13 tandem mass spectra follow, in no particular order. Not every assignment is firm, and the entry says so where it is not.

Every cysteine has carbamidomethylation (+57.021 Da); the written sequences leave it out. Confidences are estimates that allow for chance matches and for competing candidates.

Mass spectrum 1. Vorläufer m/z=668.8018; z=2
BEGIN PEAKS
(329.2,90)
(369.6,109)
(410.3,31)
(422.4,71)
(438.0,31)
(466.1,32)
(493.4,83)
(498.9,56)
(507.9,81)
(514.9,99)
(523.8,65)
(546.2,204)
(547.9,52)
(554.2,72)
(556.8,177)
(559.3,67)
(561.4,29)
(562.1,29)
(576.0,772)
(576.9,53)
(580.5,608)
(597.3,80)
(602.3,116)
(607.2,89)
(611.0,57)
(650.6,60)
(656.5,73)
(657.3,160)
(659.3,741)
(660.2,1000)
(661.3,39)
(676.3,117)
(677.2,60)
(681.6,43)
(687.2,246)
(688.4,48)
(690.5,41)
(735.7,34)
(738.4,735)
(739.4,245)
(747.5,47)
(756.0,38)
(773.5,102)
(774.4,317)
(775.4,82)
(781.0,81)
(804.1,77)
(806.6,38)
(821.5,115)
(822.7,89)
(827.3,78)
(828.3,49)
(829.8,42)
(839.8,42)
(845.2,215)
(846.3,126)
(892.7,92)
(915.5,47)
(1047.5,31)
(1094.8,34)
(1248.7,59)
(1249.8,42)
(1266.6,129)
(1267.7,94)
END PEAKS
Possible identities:
1. (pyro)-QLS(ph)ATLPM(ox)SPGR, strong, 85%
2. (pyro)-QLSAT(ph)LPM(ox)SPGR, very weak, 10%
The peaks do not settle the modification site.
Share of listed intensity explained: 14%
Fragment assignments for the leading candidate: y3 = 329.2, b5-98 = 466.1, y10-98^2+ = 507.9, b5-18 or y5-17 = 546.2, y10^2+ = 556.8, b7-98 = 676.3, y7 = 773.5, b7 = 774.4, b7 iso1 = 775.4

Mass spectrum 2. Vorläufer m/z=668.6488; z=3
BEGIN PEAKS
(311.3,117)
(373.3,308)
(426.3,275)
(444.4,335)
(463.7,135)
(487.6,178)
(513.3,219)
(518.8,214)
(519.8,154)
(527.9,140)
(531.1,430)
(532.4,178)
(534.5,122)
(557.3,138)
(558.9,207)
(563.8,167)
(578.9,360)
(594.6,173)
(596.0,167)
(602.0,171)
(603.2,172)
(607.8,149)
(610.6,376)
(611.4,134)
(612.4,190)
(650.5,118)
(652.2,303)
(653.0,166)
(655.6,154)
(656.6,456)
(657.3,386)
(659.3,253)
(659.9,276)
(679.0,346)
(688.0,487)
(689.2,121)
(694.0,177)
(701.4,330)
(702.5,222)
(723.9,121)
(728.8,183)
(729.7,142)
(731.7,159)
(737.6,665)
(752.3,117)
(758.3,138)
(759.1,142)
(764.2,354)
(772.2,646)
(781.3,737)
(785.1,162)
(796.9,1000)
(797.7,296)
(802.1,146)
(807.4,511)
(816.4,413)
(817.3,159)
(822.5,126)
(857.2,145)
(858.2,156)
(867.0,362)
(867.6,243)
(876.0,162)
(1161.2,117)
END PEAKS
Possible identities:
1. FAPGTHS(ph)PGGAATAAVSATPR, moderate, 80%
2. FAPGTHSPGGAAT(ph)AAVSATPR, very weak, 5%
3. FAPGT(ph)HSPGGAATAAVSATPR, very weak, 5%
The peaks do not settle the modification site.
Fragment assignments for the leading candidate: y3 or b4 = 373.3, y4-18 = 426.3, y4 = 444.4, y5-18 = 513.3, b11^2+ or y5 = 531.1, b13-18^2+ = 607.8, y6-18 = 612.4, b14^2+ = 652.2, b15-18^2+ = 679.0, b15^2+ = 688.0, y7 = 701.4, b16^2+ = 737.6, y8 or b17-18^2+ = 772.2, b17^2+ = 781.3, b18-18^2+ or y17-18^2+ = 807.4, y17^2+ or b18^2+ = 816.4, b19^2+ = 867.0

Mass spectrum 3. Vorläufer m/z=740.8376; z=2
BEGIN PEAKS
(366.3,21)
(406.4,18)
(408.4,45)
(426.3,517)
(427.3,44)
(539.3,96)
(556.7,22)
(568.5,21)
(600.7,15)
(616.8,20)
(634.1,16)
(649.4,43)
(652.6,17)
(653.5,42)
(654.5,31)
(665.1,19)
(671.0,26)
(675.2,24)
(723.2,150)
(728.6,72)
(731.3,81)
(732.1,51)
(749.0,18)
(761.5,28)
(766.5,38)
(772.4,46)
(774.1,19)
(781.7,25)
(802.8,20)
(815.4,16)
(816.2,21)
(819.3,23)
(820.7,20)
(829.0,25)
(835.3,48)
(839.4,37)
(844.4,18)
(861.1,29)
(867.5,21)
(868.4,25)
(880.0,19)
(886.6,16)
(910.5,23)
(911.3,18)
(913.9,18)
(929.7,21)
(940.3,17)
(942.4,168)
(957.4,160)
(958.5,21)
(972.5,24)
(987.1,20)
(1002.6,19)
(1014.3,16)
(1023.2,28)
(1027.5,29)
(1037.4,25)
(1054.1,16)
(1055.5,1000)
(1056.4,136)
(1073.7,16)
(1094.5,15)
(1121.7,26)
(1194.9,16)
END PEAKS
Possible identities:
1. (pyro)-QRS(ph)S(ph)GLGLLPPGR, very strong, 99%
Share of listed intensity explained: 64%
Fragment assignments: b7-98^2+ = 366.3, y4-18 = 408.4, y4 = 426.3, y4 iso1 = 427.3, y5 = 539.3, b7-98 = 731.3, b6 = 772.4, b8-98 = 844.4, b8 = 942.4, b9-98 = 957.4, b9-98 iso1 = 958.5, a9 = 1027.5, b9-18 = 1037.4, b9 = 1055.5, b9 iso1 = 1056.4

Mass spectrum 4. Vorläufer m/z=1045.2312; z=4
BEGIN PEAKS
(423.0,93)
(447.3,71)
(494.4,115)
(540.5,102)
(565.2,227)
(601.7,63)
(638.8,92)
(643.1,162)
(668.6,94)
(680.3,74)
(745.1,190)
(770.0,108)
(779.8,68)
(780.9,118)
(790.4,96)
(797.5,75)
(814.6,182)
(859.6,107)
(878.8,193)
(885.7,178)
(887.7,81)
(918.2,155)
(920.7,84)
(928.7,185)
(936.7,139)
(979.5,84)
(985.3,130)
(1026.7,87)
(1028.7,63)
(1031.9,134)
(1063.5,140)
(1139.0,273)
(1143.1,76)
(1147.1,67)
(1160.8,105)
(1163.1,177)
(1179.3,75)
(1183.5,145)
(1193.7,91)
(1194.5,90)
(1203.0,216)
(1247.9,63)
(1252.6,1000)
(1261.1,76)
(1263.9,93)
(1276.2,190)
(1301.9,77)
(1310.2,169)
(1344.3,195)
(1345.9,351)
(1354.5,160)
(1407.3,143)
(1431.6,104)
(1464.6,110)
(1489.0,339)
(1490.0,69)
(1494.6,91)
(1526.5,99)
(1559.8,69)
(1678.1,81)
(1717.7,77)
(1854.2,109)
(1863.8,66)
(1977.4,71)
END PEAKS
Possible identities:
1. S(ph)M(ox)SLQVSNPADQATTPEPEPEVDVAPTPTIAEVDAAFEK, weak, 40%
2. SM(ox)S(ph)LQVSNPADQATTPEPEPEVDVAPTPTIAEVDAAFEK, very weak, 35%
3. SM(ox)SLQVS(ph)NPADQATTPEPEPEVDVAPTPTIAEVDAAFEK, very weak, 15%
The peaks do not settle the modification site.
Fragment assignments for the leading candidate: y3 = 423.0, y4 = 494.4, y5 = 565.2, b5 = 643.1, y6 = 680.3, y14^2+ = 745.1, y17^2+ = 887.7, y9 = 979.5, y22^2+ = 1163.1, y11 = 1193.7, b22^2+ = 1203.0, y24^2+ = 1276.2, b24^2+ = 1310.2, b25^2+ = 1345.9, b12 = 1354.5, y14 = 1489.0, y14 iso1 = 1490.0, b29-98^2+ = 1494.6, b14 = 1526.5, y15 = 1559.8

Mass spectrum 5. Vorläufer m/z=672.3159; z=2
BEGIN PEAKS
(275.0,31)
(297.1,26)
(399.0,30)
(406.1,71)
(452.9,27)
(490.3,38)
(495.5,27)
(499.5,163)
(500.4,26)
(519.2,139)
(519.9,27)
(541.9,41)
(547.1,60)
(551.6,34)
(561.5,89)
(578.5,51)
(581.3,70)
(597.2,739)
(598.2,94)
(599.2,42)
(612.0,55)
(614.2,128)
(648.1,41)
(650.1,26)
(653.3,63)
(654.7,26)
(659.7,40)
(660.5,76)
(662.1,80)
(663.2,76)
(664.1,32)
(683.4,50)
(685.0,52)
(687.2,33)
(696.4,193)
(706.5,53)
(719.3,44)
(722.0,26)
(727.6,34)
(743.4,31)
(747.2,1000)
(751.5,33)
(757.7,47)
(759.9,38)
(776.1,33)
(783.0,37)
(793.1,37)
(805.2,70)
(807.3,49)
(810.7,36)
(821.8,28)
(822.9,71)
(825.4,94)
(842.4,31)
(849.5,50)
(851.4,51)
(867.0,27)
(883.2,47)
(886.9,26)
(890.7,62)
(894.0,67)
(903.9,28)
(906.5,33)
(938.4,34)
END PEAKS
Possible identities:
1. (ac)-SYLLEVPS(ph)TGR, weak, 60%
2. (ac)-SYLLEVPST(ph)GR, weak, 40%
The peaks do not settle the modification site.
Fragment assignments for the leading candidate: b2-18 = 275.0, b3 = 406.1, b4 = 519.2, y5 = 597.2, b5 = 648.1, y6 = 696.4, b6 = 747.2, y7-18 = 807.3, y7 = 825.4, y8 = 938.4

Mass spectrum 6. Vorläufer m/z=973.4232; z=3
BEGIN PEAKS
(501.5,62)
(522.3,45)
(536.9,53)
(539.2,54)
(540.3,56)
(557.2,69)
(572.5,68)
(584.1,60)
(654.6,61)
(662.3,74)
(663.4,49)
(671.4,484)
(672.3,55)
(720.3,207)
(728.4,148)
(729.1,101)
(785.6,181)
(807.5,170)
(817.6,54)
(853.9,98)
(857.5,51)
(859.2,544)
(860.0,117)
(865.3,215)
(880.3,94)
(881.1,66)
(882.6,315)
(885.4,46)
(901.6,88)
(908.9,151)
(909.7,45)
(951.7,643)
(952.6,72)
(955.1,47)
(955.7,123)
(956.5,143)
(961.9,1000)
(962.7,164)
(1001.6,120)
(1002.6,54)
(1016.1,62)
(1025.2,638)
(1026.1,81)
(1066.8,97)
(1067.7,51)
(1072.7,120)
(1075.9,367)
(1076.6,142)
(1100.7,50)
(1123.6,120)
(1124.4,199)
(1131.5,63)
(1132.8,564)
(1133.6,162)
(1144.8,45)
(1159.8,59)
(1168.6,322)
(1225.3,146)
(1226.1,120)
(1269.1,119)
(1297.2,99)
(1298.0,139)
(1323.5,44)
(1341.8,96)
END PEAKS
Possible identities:
1. TGS(ph)GSNANTFNAFNNPTAAGHSGGGFGGLR, weak, 50%
2. T(ph)GSGSNANTFNAFNNPTAAGHSGGGFGGLR, very weak, 25%
3. TGSGS(ph)NANTFNAFNNPTAAGHSGGGFGGLR, very weak, 25%
The peaks do not settle the modification site.
Fragment assignments for the leading candidate: y11^2+ = 501.5, y12^2+ = 536.9, b7-98 = 557.2, y13^2+ = 572.5, b6 = 584.1, y15^2+ or b8-98 = 671.4, y8 = 720.3, y16^2+ = 728.4, y17^2+ = 785.6, y9 = 807.5, y18^2+ = 859.2, y27^3+ = 865.3, y20^2+ = 951.7, y11 = 1001.6, y11 iso1 = 1002.6, y21-18^2+ = 1016.1, y21^2+ = 1025.2, y12 = 1072.7, y22^2+ = 1075.9, y23-18^2+ = 1123.6, b11 = 1131.5, y23^2+ = 1132.8, y25^2+ = 1225.3, y27^2+ = 1297.2, y15 = 1341.8

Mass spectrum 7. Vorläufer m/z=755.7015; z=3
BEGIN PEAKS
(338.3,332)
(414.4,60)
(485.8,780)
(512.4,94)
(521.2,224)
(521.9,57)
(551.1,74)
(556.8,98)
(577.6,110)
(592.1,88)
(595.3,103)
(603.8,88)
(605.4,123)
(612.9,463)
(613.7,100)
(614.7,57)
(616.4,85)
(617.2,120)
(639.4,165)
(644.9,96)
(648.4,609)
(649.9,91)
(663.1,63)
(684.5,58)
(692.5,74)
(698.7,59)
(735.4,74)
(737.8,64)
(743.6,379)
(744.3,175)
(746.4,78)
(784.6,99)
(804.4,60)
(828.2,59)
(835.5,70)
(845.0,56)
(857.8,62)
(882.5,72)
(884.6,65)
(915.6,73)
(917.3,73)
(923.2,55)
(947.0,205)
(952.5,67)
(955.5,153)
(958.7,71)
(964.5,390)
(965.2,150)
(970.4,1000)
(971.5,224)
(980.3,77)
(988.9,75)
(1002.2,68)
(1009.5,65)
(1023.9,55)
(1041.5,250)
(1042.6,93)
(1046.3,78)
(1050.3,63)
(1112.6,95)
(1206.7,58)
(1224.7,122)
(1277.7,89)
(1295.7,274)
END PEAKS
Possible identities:
1. GSSGPPGATVASALAAPTS(ph)PAVYR, moderate, 70%
2. GSSGPPGATVASALAAPT(ph)SPAVYR, very weak, 15%
The peaks do not settle the modification site.
Fragment assignments for the leading candidate: y2 = 338.3, y9^2+ or b13^2+ = 521.2, y10^2+ = 556.8, b14^2+ = 577.6, b15-18^2+ = 603.8, y5 = 605.4, b15^2+ = 612.9, b16-18^2+ = 639.4, b16^2+ = 648.4, y13^2+ = 692.5, y16^2+ = 828.2, b11 = 882.5, b22-98^2+ = 915.6, y8-18 = 952.5, b22-18^2+ = 955.5, b22^2+ = 964.5, y8 = 970.4, y8 iso1 = 971.5, y9 = 1041.5, y9 iso1 = 1042.6, y10 = 1112.6, b15-18 = 1206.7, b15 = 1224.7, b16-18 = 1277.7, b16 = 1295.7

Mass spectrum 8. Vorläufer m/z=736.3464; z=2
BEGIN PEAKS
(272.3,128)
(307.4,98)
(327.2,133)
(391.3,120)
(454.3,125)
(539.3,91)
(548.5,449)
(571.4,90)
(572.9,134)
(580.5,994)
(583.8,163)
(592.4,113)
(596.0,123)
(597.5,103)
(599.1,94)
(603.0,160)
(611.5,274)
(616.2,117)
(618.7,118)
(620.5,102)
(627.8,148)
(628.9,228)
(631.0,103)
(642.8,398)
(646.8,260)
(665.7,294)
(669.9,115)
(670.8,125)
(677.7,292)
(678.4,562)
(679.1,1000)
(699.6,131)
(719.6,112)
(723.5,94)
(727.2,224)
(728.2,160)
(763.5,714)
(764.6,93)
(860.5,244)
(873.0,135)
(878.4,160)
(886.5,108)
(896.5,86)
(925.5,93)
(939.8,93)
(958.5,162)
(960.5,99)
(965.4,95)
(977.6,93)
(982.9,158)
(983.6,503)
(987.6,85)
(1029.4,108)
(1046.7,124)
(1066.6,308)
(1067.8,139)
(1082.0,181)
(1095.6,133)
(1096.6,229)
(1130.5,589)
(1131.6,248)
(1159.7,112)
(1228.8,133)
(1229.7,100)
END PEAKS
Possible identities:
1. TLLS(ph)VDRSEM(ox)PK, very strong, 98%
Share of listed intensity explained: 35%
Fragment assignments: y3 = 391.3, y9^2+ = 572.9, y10-98^2+ = 580.5, b6-98 = 611.5, y6 = 763.5, y6 iso1 = 764.6, y7-18 = 860.5, y7 = 878.4, y8 = 977.6, b9-98 = 983.6, y9-98 = 1046.7, b10-98 = 1130.5, b10-98 iso1 = 1131.6, y10-98 = 1159.7, b10 = 1228.8, b10 iso1 = 1229.7

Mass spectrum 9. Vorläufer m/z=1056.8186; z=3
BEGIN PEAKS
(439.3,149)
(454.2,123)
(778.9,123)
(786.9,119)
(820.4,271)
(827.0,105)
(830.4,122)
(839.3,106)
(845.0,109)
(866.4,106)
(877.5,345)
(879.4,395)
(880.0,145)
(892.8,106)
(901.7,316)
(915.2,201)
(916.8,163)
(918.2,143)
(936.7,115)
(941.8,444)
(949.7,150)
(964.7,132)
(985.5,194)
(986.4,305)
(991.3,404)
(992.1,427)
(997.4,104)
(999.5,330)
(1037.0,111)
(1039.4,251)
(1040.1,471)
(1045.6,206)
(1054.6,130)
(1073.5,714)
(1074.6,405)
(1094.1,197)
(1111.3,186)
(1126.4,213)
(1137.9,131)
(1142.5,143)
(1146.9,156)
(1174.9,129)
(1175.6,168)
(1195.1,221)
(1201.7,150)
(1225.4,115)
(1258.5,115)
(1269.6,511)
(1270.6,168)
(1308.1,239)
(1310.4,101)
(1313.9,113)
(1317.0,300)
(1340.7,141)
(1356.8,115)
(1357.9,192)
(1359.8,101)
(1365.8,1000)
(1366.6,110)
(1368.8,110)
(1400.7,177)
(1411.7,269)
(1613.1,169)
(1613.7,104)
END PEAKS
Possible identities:
1. ALLS(ph)HTLSGIPVAASNTSEGAM(ox)SGPGNIS(ph)PR, weak, 40%
2. ALLSHTLS(ph)GIPVAASNTSEGAM(ox)SGPGNIS(ph)PR, very weak, 35%
3. ALLSHT(ph)LSGIPVAASNTSEGAM(ox)SGPGNIS(ph)PR, very weak, 25%
The peaks do not settle the modification site.
Fragment assignments for the leading candidate: y3 = 439.3, y4-98 = 454.2, y15^2+ = 778.9, y16-98^2+ = 786.9, y7 = 820.4, y16-18^2+ = 827.0, y17-98^2+ = 830.4, y9-98 or y18-98^2+ = 866.4, y8 = 877.5, y17^2+ = 879.4, y18^2+ = 915.2, y21-98^2+ or y20^2+ = 999.5, a10 = 1045.6, b10 = 1073.5, b10 iso1 = 1074.6, b22-18^2+ = 1094.1, y10 = 1111.3, b24^2+ or b25-98^2+ = 1174.9, b12 = 1269.6, b13 = 1340.7, b28-18^2+ = 1356.8, b28^2+ = 1365.8, b14 = 1411.7

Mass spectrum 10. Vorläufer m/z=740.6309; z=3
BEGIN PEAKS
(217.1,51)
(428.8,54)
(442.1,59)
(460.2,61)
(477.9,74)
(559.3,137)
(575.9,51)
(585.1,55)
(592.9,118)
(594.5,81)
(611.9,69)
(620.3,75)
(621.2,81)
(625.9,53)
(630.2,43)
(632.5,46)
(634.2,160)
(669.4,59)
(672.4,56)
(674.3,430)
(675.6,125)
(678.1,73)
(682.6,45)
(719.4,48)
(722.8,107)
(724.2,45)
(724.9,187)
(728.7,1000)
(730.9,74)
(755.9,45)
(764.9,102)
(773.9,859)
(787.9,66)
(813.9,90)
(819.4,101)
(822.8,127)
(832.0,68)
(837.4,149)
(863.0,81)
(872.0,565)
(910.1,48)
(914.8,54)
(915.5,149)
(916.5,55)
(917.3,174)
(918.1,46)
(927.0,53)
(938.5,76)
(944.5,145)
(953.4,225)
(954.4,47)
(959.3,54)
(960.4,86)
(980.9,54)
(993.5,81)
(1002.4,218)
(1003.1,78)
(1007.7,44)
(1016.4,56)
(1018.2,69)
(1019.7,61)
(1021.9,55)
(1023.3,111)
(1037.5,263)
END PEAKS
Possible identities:
1. SESSSPVYTT(ph)M(ox)S(ph)LDGQNLK, weak, 60%
2. SESSS(ph)PVYTTM(ox)S(ph)LDGQNLK, very weak, 15%
3. SESSSPVYT(ph)TM(ox)S(ph)LDGQNLK, very weak, 15%
The peaks do not settle the modification site.
Fragment assignments for the leading candidate: b2 = 217.1, y8-98^2+ = 428.8, b5-18 = 460.2, y5 = 559.3, y10-98^2+ = 592.9, b11^2+ = 634.2, y6 or b7 = 674.3, b13-98^2+ or y12-98^2+ = 724.9, b13-18^2+ or y12-18^2+ = 764.9, y12^2+ or b13^2+ = 773.9, b8-18 = 819.4, b8 = 837.4, y14-18^2+ = 863.0, y14^2+ = 872.0, y16-98^2+ = 910.1, y15^2+ = 915.5, b9 = 938.5, y17-98^2+ = 953.4, b17^2+ = 980.9, y17-18^2+ = 993.5, y17^2+ = 1002.4, b18^2+ = 1037.5

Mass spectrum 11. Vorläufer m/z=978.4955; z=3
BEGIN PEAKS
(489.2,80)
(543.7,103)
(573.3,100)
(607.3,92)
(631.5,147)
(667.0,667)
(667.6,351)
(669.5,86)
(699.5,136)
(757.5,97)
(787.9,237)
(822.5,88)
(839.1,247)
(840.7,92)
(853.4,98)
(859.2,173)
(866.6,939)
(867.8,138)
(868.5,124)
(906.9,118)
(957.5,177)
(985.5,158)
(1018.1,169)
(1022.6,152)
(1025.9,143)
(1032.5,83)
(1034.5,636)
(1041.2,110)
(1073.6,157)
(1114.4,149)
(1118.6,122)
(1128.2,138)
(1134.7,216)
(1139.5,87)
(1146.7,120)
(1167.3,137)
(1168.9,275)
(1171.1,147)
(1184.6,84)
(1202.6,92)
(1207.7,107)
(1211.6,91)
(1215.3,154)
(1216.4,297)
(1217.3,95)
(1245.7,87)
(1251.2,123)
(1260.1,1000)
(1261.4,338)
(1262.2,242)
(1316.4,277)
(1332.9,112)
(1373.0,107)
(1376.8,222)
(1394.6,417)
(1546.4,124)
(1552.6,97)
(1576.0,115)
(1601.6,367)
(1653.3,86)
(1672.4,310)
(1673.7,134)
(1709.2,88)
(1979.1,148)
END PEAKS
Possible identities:
1. (ac)-M(ox)LLSPVSAS(ph)SSCSGVAPANIPPLLSVLK, weak, 45%
2. (ac)-M(ox)LLSPVSASS(ph)SCSGVAPANIPPLLSVLK, very weak, 20%
3. (ac)-M(ox)LLSPVSASSS(ph)CSGVAPANIPPLLSVLK, very weak, 10%
4. (ac)-M(ox)LLSPVSASSSCS(ph)GVAPANIPPLLSVLK, very weak, 5%
The peaks do not settle the modification site.
Fragment assignments for the leading candidate: y12^2+ = 631.5, y13^2+ = 667.0, b16-98^2+ = 787.9, y8 = 866.6, y8 iso1 = 867.8, y17^2+ = 868.5, b20-98^2+ = 985.5, b20^2+ = 1034.5, b23-98^2+ = 1139.5, y11-18 = 1146.7, y24^2+ = 1216.4, y25^2+ = 1260.1, y12 = 1261.4, y26^2+ = 1316.4, y13 = 1332.9, y27^2+ = 1373.0, b27^2+ = 1394.6, y16 = 1576.0, b15 = 1601.6, b16 = 1672.4, y20-98 = 1979.1

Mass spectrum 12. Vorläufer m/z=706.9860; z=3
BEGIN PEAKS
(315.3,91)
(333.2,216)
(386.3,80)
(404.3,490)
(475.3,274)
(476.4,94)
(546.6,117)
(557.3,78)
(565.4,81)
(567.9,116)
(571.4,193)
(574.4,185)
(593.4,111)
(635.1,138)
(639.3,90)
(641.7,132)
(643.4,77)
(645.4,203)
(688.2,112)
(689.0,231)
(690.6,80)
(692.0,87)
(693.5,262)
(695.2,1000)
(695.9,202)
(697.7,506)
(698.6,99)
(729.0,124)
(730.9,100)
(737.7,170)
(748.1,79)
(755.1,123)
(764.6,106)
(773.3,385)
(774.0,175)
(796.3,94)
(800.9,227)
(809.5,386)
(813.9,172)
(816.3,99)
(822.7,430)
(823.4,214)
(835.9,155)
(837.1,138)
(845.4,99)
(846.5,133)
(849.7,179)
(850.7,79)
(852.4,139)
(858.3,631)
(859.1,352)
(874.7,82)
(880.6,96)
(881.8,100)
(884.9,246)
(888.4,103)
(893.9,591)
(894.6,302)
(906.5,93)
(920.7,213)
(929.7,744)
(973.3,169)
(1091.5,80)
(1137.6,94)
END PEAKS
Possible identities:
1. ASGFRSSDDADT(ph)LAAVAAASR, weak, 55%
2. AS(ph)GFRSSDDADTLAAVAAASR, very weak, 20%
3. ASGFRS(ph)SDDADTLAAVAAASR, very weak, 10%
4. ASGFRSS(ph)DDADTLAAVAAASR, very weak, 5%
The peaks do not settle the modification site.
Fragment assignments for the leading candidate: y3 = 333.2, y4-18 = 386.3, y4 = 404.3, y5 = 475.3, y5 iso1 = 476.4, y6-17 = 557.3, y6 = 574.4, y7 = 645.4, b14-98^2+ = 689.0, b13-18^2+ or b7 = 693.5, b14-18^2+ = 729.0, b15^2+ = 773.3, y16^2+ = 800.9, b17-98^2+ = 809.5, b16-18^2+ = 813.9, b16^2+ = 822.7, b17^2+ = 858.3, b19-98^2+ = 880.6, b18^2+ = 893.9, b19^2+ = 929.7, b11-18 = 1091.5

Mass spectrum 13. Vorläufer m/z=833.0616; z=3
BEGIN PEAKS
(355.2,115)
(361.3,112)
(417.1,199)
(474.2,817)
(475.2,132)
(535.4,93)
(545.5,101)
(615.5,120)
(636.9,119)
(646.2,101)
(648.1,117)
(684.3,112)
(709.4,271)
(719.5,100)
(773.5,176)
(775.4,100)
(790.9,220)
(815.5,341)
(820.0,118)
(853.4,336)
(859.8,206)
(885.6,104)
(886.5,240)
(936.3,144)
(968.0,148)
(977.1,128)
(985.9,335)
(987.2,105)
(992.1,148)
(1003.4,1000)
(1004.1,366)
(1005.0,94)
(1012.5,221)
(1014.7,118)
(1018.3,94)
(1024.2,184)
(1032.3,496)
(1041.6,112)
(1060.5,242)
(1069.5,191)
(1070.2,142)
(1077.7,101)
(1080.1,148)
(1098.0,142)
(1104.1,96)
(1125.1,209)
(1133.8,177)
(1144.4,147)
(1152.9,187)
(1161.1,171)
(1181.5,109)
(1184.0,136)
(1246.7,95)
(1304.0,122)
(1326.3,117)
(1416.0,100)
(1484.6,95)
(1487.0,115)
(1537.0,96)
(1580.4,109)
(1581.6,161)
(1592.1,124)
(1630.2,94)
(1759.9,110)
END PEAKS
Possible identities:
1. S(ph)SSGAPAAAAGPDTVLSALFTAGGGAGR, weak, 50%
2. SSS(ph)GAPAAAAGPDTVLSALFTAGGGAGR, very weak, 15%
3. SS(ph)SGAPAAAAGPDTVLSALFTAGGGAGR, very weak, 15%
The peaks do not settle the modification site.
Fragment assignments for the leading candidate: y5 = 417.1, y6 = 474.2, y6 iso1 = 475.2, y8 = 646.2, y9-18 = 775.4, b19^2+ = 853.4, y19^2+ = 859.8, b21-18^2+ = 968.0, b21^2+ = 977.1, b23-98^2+ = 992.1, b22-18^2+ = 1003.4, b22^2+ = 1012.5, y23^2+ = 1014.7, b23-18^2+ = 1032.3, b24-18^2+ = 1060.5, b24^2+ or y25-18^2+ = 1069.5, b25^2+ = 1098.0, b26^2+ = 1133.8, b27-18^2+ = 1152.9

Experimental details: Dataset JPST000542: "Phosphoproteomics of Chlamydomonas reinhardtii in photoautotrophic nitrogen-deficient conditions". The study asks which phosphorylation events depend on the kinase TAR1 in Chlamydomonas reinhardtii under photoautotrophic nitrogen-deficient conditions with air containing 5% CO2. Wild type, the tar1-1 mutant and a third line (C1, probably a complemented line) were sampled at 0, 0.5 and 6 h, with four replicates each, for phosphoproteomics. Proteolysis: trypsin. The experiment used LTQ Orbitrap as its mass spectrometer. The fragment scans are low resolution (about ±0.5 m/z).